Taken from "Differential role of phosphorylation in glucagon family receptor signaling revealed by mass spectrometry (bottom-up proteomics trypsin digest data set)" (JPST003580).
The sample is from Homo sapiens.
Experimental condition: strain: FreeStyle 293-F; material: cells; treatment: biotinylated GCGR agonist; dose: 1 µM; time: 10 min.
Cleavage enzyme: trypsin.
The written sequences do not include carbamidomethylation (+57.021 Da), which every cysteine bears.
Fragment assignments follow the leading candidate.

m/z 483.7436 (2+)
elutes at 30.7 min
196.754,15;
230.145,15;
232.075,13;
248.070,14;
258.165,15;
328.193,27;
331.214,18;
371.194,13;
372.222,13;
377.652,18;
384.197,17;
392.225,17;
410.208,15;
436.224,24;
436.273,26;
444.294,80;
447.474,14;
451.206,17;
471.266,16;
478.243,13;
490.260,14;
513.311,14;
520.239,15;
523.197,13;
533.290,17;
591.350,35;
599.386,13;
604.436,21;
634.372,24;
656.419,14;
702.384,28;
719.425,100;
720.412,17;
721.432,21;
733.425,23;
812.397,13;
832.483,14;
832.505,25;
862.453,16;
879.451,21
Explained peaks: 248.07 -> b_2, 328.19 -> y_3-NH3, 444.29 -> y_4, 523.20 -> b_4, 702.38 -> y_6-NH3, 719.43 -> y_6, 879.45 -> y_7
Proposed sequence: SCQFVAVR
Estimated confidence: strong, 95%
Mods: only the fixed ones
Formula: C41H67N13O12S
Monoisotopic mass: 965.4753 Da
Error: -2.7 ppm
Cleavages seen: 3 of 7
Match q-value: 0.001
Organism: Homo sapiens
Residues the ladder does not order: Q3-F4, V5-R8